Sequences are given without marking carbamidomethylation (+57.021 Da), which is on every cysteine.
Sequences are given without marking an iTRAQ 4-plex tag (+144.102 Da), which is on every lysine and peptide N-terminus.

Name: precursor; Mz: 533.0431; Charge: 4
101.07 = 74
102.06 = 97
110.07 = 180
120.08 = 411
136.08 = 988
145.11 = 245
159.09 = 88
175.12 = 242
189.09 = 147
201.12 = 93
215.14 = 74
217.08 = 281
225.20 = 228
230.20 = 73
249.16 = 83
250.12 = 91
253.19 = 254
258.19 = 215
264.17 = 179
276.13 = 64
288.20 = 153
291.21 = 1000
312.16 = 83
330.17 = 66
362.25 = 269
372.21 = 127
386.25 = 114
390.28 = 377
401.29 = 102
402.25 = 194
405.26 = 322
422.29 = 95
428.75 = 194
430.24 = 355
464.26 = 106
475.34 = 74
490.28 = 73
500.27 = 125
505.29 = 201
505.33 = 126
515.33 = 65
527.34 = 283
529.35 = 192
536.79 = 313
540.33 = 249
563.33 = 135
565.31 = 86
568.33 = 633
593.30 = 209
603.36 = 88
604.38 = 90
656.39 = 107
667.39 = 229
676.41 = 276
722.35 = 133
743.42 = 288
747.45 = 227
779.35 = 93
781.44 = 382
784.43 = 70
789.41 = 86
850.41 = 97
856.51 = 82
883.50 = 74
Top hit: IFYVNYLSELSEHVK (confident, 99%)
Monoisotopic mass: 2128.1448 Da | Intensity explained: 60% | Backbone bonds with an ion: 12 of 14 | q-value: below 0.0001 | Protein match: Rho GTPase-activating protein 1 (Arhgap1, Q5FWK3) | Stretches of unproven order: Y6-L7, S8-E9
Ion assignments:
291.21 → y1
136.08 → imm(Y)
568.33 → b3
120.08 → imm(F)
781.44 → b5
390.28 → y2
405.26 → b2
536.79 → y8^2+
743.42 → y5
527.34 → y3
217.08 → int(SE)
540.33 → a3
145.11 → intact tag
667.39 → b4
258.19 → b1
428.75 → y6^2+
110.07 → imm(H)
264.17 → y3^2+
189.09 → int(SE-CO)
372.21 → y5^2+
656.39 → y4
102.06 → imm(E)
201.12 → int(LS)
312.16 → int(LSE-H2O)
856.51 → y6
230.20 → a1
330.17 → int(LSE)

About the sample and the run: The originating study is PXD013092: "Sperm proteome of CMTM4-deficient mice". Organism(s): Mus musculus. Experimental condition: material: sperm; itraq mix: Cmtm4 knockout and wild type. For digestion, trypsin was used. Instrument = Q Exactive.